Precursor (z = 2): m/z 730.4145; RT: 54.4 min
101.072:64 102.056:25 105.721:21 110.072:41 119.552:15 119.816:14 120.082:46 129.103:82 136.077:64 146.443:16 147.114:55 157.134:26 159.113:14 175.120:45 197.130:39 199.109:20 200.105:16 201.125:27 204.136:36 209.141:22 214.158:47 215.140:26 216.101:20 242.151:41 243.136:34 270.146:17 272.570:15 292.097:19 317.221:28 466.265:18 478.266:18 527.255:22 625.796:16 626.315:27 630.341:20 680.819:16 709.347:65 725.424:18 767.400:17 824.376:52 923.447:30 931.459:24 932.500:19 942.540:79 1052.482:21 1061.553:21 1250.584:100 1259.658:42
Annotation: 147.114 [y1+ +K], 204.136 [y2+ +G], 317.221 [y3+ +I], 942.540 [y9+], 931.459 [b8+], 129.103 [y1-H2O+], 102.056 [immonium E], 120.082 [immonium F]
First choice: KFEIPDSNIVIGK (90%)
Chemical formula: C67H110N16O20; Mass error: +4.3 ppm; Bond coverage: 5 of 12; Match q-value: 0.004; Protein: ATP-dependent RNA helicase MRH4, mitochondrial (MRH4, P53166); Location: 458-470; Organism: Saccharomyces cerevisiae; Observed mass: 1458.814 Da; Residues whose order the peaks leave open: K1-I4, P5-N8, I9-V10

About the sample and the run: Organism: Saccharomyces cerevisiae. Conditions of this sample: material: mitochondria; genotype: wild type; method: Orbitrap Exploris 480, DDA positive mode. The protease used was trypsin. The technique used to fragment the peptides was HCD.